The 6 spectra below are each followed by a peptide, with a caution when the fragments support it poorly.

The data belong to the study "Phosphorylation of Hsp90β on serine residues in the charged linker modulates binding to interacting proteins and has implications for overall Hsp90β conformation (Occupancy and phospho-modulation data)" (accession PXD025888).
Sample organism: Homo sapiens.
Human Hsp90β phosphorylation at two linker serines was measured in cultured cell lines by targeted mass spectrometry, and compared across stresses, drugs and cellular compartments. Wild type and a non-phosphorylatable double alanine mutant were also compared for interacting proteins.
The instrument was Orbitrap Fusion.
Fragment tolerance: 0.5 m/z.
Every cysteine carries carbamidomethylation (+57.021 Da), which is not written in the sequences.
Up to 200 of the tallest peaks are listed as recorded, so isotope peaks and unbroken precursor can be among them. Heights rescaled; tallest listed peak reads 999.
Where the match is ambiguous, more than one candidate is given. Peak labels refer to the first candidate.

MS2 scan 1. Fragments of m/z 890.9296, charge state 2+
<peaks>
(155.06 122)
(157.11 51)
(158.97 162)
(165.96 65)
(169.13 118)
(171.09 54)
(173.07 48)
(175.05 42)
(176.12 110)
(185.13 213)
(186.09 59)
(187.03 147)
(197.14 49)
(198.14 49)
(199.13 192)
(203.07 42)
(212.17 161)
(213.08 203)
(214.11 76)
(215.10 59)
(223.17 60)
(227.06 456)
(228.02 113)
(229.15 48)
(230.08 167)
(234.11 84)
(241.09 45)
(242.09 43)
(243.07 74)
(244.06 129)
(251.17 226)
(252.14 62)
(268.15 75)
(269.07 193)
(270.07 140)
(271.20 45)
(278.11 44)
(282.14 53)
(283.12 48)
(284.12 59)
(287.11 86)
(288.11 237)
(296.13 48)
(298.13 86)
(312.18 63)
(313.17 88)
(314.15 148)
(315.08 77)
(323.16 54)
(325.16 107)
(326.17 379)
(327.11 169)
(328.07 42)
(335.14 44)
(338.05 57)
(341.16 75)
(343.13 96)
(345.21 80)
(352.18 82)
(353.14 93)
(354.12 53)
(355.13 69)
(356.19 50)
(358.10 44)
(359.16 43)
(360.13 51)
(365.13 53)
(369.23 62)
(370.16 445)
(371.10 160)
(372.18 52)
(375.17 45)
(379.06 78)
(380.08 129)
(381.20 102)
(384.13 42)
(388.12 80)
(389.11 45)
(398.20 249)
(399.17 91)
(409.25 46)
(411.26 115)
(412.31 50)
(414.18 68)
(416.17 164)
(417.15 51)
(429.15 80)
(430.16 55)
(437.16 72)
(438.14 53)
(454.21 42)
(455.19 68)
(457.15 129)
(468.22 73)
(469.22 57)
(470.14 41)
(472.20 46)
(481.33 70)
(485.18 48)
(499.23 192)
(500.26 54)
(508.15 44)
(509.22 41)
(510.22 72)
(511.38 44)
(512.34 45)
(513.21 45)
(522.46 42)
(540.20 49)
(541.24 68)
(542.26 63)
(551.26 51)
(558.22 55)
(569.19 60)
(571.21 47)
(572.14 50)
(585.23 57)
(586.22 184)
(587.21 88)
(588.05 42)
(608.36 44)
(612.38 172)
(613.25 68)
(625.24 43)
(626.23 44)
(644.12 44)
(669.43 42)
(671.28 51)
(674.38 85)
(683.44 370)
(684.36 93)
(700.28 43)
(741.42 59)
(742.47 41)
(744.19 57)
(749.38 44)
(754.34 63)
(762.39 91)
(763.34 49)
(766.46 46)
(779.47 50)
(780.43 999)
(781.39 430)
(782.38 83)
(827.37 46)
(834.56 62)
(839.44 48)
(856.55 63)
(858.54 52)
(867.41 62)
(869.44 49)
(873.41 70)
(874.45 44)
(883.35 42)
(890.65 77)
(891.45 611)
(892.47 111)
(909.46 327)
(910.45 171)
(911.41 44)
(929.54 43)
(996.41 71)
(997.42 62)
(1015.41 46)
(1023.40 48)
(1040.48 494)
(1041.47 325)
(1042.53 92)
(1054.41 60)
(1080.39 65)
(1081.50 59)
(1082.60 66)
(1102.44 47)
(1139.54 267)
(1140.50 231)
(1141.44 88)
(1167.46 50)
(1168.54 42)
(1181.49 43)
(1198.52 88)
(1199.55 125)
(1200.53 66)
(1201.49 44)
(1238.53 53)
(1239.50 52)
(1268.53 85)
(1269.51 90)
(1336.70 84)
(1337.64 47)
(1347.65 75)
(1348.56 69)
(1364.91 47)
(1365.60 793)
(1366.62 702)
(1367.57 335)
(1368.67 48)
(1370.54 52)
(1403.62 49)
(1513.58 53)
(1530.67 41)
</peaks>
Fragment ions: 780.43 -> y8, 1365.60 -> y13, 1366.62 -> y13 M+1, 1040.48 -> y10, 370.16 -> y4, 781.39 -> y8 M+1, 683.44 -> y7 or y13++, 909.46 -> y9, 1041.47 -> y10 M+1, 1139.54 -> y11, 398.20 -> b5-H2O, 1140.50 -> y11 M+1, 269.07 -> b4-H2O, 499.23 -> y5, 612.38 -> y6, 910.45 -> y9 M+1, 230.08 -> b3, 416.17 -> b5, 212.17 -> y2, 371.10 -> y4 M+1, 155.06 -> y1, 353.14 -> y4-NH3, 399.17 -> b5-H2O M+1, 762.39 -> y8-H2O, 313.17 -> y3, 287.11 -> b4, 1268.53 -> y12, 352.18 -> y4-H2O, 388.12 -> a5, 1347.65 -> y13-H2O, 613.25 -> y6 M+1, 500.26 -> y5 M+1, 417.15 -> b5 M+1, 296.13 -> y3-NH3, 485.18 -> a6
Match: GATGEPEVMEPALEGTGK(+8)
Chance of being right: 99%
Also possible: -
Theoretical neutral mass: 1779.8440 Da; Bonds covered: 14 of 17

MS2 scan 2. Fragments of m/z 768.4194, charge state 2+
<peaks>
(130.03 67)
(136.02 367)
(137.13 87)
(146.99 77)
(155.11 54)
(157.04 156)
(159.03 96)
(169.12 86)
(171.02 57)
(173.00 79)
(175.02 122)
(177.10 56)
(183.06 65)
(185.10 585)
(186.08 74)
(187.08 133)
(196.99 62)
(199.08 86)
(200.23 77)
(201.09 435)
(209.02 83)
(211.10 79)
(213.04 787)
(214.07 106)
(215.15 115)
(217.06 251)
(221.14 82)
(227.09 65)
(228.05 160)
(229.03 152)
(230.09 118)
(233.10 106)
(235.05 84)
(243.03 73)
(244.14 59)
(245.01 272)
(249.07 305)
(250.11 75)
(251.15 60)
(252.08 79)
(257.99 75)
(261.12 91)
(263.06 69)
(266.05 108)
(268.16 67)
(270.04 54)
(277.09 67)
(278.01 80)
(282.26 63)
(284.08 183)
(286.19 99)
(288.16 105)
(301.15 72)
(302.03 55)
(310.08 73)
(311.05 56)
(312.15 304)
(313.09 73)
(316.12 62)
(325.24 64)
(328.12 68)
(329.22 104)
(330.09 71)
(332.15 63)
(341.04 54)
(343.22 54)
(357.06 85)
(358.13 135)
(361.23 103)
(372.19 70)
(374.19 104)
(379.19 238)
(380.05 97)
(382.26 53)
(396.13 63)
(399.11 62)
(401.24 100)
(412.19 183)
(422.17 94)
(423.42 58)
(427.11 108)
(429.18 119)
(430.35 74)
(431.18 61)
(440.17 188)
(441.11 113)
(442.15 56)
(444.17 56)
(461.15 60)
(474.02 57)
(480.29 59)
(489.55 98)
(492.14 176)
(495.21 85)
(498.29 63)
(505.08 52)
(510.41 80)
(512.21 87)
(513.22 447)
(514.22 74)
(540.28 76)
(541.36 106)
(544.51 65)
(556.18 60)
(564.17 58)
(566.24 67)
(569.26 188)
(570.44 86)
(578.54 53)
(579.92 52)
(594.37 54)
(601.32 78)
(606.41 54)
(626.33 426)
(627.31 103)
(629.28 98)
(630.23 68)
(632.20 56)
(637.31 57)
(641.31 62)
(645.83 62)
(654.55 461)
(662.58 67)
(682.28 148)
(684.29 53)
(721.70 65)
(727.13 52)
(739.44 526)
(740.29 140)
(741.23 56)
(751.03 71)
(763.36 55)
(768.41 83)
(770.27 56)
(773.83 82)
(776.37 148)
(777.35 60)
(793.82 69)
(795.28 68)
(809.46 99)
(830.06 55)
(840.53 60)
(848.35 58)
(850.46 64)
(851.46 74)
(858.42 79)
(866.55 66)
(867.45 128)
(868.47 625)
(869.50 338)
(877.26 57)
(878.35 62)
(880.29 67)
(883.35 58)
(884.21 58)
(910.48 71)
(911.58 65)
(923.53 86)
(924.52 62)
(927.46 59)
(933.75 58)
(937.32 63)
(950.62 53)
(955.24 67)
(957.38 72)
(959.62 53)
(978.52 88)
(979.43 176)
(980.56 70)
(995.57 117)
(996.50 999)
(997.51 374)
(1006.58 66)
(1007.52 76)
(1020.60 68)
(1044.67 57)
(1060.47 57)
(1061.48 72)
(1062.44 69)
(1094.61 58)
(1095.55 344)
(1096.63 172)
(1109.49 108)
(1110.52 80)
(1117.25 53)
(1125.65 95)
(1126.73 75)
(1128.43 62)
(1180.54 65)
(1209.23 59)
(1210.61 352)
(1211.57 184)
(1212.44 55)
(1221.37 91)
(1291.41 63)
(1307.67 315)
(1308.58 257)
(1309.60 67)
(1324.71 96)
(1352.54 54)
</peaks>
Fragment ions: 996.50 -> y8, 868.47 -> y7, 185.10 -> y1, 739.44 -> y6, 654.55 -> y11++, 513.22 -> y4, 201.09 -> a2, 626.33 -> y5, 997.51 -> y8 M+1, 1210.61 -> y10, 1095.55 -> y9, 869.50 -> y7 M+1, 1307.67 -> y11, 1308.58 -> y11 M+1, 1211.57 -> y10 M+1, 284.08 -> y2, 412.19 -> y3, 1096.63 -> y9 M+1, 229.03 -> b2, 740.29 -> y6 M+1, 441.11 -> b4, 266.05 -> y2-H2O, 627.31 -> y5 M+1, 978.52 -> y8-H2O, 512.21 -> a5, 495.21 -> y4-H2O, 211.10 -> b2-H2O, 540.28 -> b5, 851.46 -> y7-NH3, 514.22 -> y4 M+1, 910.48 -> b8, 850.46 -> y7-H2O
Match: DLPDVQELITQVR(+10)
Chance of being right: 99%
Also possible: -
Theoretical neutral mass: 1534.8230 Da; Bonds covered: 11 of 12

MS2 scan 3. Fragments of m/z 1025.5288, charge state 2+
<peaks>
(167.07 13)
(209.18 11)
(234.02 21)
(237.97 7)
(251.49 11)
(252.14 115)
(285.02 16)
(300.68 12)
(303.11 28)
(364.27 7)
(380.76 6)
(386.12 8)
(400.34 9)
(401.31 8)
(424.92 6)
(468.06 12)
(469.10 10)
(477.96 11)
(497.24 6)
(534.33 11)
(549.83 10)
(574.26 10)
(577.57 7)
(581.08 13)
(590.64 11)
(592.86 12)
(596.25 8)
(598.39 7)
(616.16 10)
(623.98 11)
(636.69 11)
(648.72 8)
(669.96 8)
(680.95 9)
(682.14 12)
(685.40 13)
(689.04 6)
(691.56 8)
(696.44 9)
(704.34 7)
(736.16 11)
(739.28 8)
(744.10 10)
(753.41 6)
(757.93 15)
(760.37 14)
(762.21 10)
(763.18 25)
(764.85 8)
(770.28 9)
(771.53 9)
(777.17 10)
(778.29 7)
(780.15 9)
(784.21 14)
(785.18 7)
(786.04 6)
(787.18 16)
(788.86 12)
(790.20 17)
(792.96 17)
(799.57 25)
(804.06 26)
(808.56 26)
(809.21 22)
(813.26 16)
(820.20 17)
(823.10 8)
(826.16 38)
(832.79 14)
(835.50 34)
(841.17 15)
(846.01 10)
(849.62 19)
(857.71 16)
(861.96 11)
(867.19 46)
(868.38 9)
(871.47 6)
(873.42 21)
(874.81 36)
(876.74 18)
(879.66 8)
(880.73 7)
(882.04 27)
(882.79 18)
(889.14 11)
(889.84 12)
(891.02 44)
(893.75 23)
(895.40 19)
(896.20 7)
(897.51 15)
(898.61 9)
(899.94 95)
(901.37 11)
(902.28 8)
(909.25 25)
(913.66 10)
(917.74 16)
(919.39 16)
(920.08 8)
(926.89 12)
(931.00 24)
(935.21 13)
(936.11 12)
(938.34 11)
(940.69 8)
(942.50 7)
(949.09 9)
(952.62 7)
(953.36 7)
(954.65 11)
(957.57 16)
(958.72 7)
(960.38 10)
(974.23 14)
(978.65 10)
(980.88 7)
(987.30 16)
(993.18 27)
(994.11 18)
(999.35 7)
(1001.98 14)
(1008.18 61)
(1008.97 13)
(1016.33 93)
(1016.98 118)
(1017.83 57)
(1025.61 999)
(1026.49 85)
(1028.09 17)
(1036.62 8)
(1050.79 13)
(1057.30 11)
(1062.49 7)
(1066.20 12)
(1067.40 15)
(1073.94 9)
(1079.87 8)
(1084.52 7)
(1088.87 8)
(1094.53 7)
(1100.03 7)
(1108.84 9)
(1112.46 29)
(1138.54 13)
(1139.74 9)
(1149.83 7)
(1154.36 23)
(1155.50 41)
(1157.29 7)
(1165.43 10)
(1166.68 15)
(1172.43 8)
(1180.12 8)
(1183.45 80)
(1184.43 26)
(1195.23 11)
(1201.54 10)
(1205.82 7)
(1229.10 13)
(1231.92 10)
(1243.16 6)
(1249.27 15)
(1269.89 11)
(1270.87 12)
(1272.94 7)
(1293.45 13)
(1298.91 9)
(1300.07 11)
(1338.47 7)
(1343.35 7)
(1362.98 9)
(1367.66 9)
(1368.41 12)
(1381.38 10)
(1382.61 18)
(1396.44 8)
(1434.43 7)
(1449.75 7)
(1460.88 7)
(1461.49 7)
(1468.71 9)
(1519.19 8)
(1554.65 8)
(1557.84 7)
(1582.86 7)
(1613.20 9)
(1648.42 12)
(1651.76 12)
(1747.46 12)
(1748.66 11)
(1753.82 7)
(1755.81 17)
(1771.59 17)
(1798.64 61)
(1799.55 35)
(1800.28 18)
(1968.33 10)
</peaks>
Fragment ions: 252.14 -> y2, 899.94 -> b17++, 1016.33 -> prec-H2O++, 1183.45 -> b11, 1798.64 -> b17, 867.19 -> y8, 826.16 -> y16++, 874.81 -> y17++, 1799.55 -> b17 M+1, 1112.46 -> b10, 303.11 -> b2, 1184.43 -> b11 M+1, 234.02 -> y2-H2O, 285.02 -> b2-H2O, 897.51 -> b8, 581.08 -> b5-NH3, 1651.76 -> b16-H2O, 468.06 -> y4, 1066.20 -> y10, 938.34 -> y9, 1165.43 -> b11-H2O, 1381.38 -> y13, 770.28 -> y7, 1367.66 -> b13, 1468.71 -> b14, 868.38 -> y8 M+1, 898.61 -> b8 M+1, 400.34 -> b3, 1554.65 -> a15, 1582.86 -> b15, 598.39 -> b5, 1094.53 -> b10-H2O, 942.50 -> y18++, 497.24 -> b4
Match: R(+10)K(+8)PPTANNSQAPSTNSEPK(+8)
Chance of being right: 99%
Also possible: -
Theoretical neutral mass: 2049.0449 Da; Bonds covered: 15 of 18

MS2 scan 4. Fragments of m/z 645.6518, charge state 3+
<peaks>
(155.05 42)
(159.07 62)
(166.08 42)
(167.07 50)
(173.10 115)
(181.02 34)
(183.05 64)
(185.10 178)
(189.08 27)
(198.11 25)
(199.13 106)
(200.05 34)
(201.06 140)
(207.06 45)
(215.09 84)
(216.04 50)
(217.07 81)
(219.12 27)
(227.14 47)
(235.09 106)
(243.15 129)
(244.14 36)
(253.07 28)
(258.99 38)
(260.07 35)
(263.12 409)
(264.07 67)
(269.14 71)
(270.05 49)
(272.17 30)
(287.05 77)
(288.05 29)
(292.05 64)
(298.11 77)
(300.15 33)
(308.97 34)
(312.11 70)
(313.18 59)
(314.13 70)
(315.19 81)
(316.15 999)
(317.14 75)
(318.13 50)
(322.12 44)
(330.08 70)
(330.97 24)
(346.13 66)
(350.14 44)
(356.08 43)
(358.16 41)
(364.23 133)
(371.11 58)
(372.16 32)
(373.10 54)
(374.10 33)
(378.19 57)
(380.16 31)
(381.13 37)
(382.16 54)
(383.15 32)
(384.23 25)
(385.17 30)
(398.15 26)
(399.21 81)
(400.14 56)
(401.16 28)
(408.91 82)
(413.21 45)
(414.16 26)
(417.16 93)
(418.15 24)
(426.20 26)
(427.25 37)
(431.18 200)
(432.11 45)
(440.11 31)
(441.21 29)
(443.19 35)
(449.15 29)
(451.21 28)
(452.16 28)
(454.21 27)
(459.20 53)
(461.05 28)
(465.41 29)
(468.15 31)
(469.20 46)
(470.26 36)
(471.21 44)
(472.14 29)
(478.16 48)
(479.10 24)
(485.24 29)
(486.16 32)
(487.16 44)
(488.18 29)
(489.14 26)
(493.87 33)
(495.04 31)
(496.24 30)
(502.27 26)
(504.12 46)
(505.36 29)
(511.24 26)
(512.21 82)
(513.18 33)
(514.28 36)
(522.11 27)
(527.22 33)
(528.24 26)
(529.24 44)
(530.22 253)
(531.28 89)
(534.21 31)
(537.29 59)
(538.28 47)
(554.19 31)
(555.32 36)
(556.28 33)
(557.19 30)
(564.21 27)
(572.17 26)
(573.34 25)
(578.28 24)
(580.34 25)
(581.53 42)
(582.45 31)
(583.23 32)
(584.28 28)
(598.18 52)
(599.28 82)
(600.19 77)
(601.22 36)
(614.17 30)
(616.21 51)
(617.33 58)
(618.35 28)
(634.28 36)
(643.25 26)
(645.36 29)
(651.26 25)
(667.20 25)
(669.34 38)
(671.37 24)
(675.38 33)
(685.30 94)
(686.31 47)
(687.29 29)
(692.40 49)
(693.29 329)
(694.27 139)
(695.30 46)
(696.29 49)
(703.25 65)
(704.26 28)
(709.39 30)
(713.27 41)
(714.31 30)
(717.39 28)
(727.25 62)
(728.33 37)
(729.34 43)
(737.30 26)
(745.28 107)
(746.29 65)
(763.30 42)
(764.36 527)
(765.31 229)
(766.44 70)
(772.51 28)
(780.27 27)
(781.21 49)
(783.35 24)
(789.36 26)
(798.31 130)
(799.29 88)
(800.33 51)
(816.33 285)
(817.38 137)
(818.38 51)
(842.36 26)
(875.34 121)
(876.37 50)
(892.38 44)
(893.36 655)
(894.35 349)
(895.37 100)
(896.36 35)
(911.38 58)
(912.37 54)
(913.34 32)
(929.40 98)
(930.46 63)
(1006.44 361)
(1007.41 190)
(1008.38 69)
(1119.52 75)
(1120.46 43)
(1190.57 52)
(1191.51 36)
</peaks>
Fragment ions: 316.15 -> y2, 893.36 -> y7, 764.36 -> y6, 1006.44 -> y8, 894.35 -> y7 M+1, 693.29 -> y5, 816.33 -> b8, 530.22 -> y4 or b5, 765.31 -> y6 M+1, 431.18 -> y3, 1007.41 -> y8 M+1, 185.10 -> y1, 201.06 -> b2, 694.27 -> y5 M+1, 817.38 -> b8 M+1, 798.31 -> b8-H2O, 875.34 -> y7-H2O, 173.10 -> a2, 745.28 -> b7, 929.40 -> b9, 408.91 -> b8++, 512.21 -> b5-H2O or y4-H2O, 599.28 -> b6-H2O, 1119.52 -> y9, 930.46 -> b9 M+1, 617.33 -> b6, 459.20 -> b4, 1190.57 -> y10, 432.11 -> y3 M+1, 1120.46 -> y9 M+1, 1191.51 -> y10 M+1, 618.35 -> b6 M+1
Match: LSEEASQALIEAYVDMR(+10)
Chance of being right: 99%
Also possible: -
Theoretical neutral mass: 1933.9331 Da; Bonds covered: 12 of 16

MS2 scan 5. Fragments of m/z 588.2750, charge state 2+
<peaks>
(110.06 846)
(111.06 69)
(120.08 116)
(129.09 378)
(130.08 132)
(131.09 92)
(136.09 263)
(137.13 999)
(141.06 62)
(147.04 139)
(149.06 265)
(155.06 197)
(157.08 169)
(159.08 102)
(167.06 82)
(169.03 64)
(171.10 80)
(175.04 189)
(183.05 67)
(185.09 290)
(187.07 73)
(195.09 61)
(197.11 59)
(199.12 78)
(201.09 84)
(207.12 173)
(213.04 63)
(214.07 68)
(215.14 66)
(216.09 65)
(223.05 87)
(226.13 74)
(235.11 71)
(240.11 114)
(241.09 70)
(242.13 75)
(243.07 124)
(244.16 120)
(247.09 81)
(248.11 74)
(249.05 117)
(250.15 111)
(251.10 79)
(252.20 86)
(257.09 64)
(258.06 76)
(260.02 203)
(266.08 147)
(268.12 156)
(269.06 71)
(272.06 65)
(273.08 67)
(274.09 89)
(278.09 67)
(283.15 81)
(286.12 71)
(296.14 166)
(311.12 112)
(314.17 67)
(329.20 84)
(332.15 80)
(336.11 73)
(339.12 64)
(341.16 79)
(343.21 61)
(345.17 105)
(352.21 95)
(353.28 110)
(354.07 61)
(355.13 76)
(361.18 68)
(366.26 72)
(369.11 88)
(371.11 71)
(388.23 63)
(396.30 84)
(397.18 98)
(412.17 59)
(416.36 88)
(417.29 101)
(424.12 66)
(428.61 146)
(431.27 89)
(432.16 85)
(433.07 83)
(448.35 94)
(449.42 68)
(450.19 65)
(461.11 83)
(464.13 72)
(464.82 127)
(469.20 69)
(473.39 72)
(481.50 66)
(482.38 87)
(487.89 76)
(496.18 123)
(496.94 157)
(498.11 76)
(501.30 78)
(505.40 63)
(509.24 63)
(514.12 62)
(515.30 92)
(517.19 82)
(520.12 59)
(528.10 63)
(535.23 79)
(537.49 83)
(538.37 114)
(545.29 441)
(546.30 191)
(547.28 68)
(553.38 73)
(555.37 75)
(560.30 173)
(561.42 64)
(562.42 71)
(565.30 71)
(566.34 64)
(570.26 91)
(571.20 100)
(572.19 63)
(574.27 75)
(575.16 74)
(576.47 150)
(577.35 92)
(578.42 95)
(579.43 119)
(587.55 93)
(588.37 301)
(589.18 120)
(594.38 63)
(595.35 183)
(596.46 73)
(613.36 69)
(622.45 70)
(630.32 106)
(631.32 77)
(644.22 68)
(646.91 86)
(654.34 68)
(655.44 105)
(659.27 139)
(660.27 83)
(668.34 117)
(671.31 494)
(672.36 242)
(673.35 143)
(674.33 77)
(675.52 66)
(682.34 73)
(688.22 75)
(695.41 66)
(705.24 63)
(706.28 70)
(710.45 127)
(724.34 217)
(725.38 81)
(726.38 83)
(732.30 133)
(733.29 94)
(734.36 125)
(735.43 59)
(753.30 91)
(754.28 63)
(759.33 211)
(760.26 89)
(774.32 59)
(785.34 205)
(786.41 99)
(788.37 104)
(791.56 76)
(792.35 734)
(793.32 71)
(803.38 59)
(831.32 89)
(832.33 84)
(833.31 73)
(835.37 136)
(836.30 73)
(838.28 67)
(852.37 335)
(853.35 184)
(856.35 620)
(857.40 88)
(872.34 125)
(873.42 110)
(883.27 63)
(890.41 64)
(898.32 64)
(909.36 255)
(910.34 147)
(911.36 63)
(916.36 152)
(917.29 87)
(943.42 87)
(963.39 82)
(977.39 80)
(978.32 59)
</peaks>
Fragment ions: none
Match: unknown

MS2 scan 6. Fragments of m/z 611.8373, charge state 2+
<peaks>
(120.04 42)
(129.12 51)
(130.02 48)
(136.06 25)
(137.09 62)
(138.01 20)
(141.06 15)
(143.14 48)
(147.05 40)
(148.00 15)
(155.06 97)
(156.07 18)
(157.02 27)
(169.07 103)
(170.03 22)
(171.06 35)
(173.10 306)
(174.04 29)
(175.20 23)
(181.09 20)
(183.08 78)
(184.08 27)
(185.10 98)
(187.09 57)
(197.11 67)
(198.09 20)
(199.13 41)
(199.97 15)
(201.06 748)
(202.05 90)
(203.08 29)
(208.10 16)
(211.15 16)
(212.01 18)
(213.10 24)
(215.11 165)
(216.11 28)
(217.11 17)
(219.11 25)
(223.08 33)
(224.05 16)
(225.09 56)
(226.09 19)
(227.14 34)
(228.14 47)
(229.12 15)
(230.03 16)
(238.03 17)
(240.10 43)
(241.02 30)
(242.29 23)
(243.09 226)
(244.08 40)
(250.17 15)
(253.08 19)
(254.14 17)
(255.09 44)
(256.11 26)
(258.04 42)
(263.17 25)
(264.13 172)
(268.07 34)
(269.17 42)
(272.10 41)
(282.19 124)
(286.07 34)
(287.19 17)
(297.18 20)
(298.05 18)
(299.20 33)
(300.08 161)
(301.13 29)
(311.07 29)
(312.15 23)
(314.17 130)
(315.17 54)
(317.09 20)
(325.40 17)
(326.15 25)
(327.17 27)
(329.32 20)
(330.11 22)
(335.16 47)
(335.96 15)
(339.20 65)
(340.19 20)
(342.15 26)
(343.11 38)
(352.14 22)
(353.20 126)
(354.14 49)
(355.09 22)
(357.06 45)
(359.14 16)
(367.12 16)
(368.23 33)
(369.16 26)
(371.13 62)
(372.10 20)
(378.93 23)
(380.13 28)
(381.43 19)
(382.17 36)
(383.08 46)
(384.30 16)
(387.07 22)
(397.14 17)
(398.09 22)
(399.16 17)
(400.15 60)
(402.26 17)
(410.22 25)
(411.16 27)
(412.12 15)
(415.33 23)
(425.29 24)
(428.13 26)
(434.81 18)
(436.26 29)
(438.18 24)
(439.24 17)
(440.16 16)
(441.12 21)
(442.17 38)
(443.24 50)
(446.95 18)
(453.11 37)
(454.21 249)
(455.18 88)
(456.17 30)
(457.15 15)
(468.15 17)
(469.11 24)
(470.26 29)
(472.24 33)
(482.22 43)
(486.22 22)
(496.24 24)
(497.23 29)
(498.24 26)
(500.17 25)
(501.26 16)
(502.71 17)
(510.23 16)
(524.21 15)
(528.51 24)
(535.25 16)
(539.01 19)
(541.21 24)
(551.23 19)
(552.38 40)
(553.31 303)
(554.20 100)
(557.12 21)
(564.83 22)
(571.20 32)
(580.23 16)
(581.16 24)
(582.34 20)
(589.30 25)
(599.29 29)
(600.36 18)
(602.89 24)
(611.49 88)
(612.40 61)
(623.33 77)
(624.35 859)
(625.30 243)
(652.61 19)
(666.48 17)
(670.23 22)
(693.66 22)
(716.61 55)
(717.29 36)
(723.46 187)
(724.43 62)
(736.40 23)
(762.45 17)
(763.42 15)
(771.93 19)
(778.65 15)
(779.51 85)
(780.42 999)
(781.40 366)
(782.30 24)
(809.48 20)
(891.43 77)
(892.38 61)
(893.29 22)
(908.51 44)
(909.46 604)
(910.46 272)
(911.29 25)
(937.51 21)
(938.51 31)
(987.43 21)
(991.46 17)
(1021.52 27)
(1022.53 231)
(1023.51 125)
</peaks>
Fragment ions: 780.42 -> y8, 624.35 -> y6, 201.06 -> b2, 909.46 -> y9, 781.40 -> y8 M+1, 173.10 -> a2, 553.31 -> y5, 910.46 -> y9 M+1, 454.21 -> y4, 625.30 -> y6 M+1, 1022.53 -> y10, 723.46 -> y7, 264.13 -> y2-H2O, 314.17 -> b3, 353.20 -> y3, 1023.51 -> y10 M+1, 282.19 -> y2, 554.20 -> y5 M+1, 185.10 -> y1, 455.18 -> y4 M+1, 183.08 -> b2-H2O, 891.43 -> y9-H2O, 724.43 -> y7 M+1, 443.24 -> b4, 482.22 -> b5-H2O, 472.24 -> a5, 599.29 -> b6, 436.26 -> y4-H2O, 500.17 -> b5, 670.23 -> b7
Match: AELEGVAVTAPR(+10)
Chance of being right: 99%
Also possible: -
Theoretical neutral mass: 1221.6593 Da; Bonds covered: 10 of 11